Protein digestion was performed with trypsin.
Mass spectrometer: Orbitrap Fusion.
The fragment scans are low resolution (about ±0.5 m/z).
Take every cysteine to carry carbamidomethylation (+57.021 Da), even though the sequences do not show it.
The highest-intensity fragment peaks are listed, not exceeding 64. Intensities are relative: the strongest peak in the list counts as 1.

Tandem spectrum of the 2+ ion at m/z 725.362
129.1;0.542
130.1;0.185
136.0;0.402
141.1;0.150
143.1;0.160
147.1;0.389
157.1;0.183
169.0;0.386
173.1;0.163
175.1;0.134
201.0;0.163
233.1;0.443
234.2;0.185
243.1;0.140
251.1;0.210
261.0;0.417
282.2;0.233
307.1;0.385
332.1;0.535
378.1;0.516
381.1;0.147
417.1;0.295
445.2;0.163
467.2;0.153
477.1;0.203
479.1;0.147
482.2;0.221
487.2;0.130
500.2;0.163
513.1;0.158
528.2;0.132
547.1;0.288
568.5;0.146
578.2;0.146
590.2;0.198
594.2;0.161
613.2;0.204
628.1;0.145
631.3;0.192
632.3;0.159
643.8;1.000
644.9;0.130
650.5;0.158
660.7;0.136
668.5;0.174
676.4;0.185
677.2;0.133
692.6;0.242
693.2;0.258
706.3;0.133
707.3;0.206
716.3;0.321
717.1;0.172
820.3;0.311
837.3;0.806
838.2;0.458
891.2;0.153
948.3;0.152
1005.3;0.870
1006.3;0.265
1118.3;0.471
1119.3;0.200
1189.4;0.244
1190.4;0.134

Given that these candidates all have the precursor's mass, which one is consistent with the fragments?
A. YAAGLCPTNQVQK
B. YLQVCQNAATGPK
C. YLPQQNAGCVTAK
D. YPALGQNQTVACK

YPALGQNQTVACK, labeled D.

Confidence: confident, 99%
Assignments:
| m/z | ion |
|---|---|
| 643.8 | y12^2 |
| 1005.3 | y9 |
| 129.1 | y1-H2O |
| 332.1 | b3 |
| 378.1 | y3 |
| 1118.3 | y10 |
| 233.1 | a2 |
| 261.0 | b2 |
| 147.1 | y1 |
| 307.1 | y2 |
| 716.3 | precursor-H2O^2 |
| 820.3 | y7 |
| 417.1 | a4 |
| 1006.3 | y9+i |
| 1189.4 | y11 |
| 613.2 | b6-NH3 |
| 477.1 | y4 |
| 1119.3 | y10+i |
| 445.2 | b4 |
| 948.3 | y8 |
| 578.2 | y5 |
| 243.1 | b2-H2O |
| 1190.4 | y11+i |
| 706.3 | y6 |